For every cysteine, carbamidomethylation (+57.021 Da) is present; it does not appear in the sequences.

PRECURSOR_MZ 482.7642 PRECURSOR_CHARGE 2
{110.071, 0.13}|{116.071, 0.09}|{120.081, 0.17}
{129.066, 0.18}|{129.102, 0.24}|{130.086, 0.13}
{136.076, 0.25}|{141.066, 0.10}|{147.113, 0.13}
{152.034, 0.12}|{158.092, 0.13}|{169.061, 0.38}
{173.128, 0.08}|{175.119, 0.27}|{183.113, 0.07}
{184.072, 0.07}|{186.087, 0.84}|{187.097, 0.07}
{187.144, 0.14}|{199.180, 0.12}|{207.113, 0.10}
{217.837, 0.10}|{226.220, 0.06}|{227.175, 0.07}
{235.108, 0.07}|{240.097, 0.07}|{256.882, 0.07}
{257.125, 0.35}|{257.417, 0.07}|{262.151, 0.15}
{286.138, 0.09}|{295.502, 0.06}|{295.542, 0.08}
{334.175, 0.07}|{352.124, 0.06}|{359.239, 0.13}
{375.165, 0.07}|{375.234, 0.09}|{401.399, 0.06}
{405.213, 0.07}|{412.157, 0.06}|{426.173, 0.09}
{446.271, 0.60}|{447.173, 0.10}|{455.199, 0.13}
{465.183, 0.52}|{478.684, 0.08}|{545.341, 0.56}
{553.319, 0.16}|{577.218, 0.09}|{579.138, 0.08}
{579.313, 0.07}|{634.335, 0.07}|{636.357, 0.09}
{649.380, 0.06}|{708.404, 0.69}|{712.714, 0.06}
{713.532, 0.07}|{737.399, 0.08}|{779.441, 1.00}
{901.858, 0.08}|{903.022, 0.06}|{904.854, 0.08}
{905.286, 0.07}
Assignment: GQAYVALSR, 0.80; alternatively GQAYVAISR, 0.15
Leucine and isoleucine cannot be told apart here.
Interpreted peaks for the first candidate: y1 175.119; y2 262.151; y3 375.234; y4 446.271; y5 545.341; y6 708.404; y7 779.441; b2 186.087; b3 257.125; b2-NH3 169.061; b3-NH3 240.097; a2 158.092; int AY-CO 207.113; int AY 235.108; int AYV 334.175; int AYVA 405.213; Y immonium 136.076

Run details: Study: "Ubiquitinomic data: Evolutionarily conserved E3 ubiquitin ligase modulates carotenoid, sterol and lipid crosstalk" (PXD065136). Species: Phaffia rhodozyma. Conditions of this sample: strain: CBS 6938; genotype: wild type; material: cells; time: 12 h culture; extract: K-ε-GG ubiquitin remnant peptide enrichment. The protein sample was treated with trypsin for digestion. Spectra were acquired by HCD fragmentation; the instrument was Q Exactive HF-X.